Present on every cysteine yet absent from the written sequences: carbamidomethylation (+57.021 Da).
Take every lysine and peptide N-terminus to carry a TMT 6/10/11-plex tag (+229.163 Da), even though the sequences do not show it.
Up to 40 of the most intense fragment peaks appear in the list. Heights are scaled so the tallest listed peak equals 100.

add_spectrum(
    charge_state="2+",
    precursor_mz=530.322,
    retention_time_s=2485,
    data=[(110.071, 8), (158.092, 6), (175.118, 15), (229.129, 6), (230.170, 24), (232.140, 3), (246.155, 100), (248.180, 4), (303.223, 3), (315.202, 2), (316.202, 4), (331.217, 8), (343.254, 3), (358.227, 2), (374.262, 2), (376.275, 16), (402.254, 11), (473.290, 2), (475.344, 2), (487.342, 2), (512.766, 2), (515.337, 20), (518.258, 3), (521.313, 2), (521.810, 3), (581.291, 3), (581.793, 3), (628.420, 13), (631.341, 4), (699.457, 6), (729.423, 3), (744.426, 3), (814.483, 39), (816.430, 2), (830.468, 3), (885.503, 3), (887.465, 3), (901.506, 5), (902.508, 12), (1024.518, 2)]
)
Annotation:
y1+ 175.118
y2+ 246.155
y7+ 729.423
b1+ 331.217
b2+ 402.254
b3+ 515.337
b4+ 628.420
b5+ 699.457
b6+ 814.483
y1-NH3+ 158.092
y2-NH3+ 229.129
a1+ 303.223
a2+ 374.262
a3+ 487.342
precursor-H2O++ 521.313
precursor-NH3++ 521.810
cleaved tag 230.170
Proposed peptide: TALLADAR (confidence 99%)
PTMs: only the fixed ones; Matched intensity: 74%; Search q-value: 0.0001; Source protein: Janus kinase and microtubule-interacting protein 1 (Jakmip1, Q8BVL9); Taxon: Mus musculus; Measured neutral mass: 1058.629 Da; Residues the ladder does not order: none

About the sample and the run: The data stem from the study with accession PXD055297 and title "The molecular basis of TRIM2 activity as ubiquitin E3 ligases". The study covers Homo sapiens and Mus musculus. The study identifies ubiquitination substrates of the E3 ligase TRIM2 with ubiquitin-specific proximity labelling and TMT proteomics in transfected HEK293-T cells, maps TMEM106B ubiquitination sites and interactors, and profiles the full proteome of wild type versus TRIM2/TRIM3 double knockout mouse stem cell-derived neurons. Conditions of this sample: method: TMT isobaric labelling, high pH reversed-phase fractionation, nanoLC-MS/MS DDA; fraction: fraction 11. Digested with trypsin. Frag. method: HCD.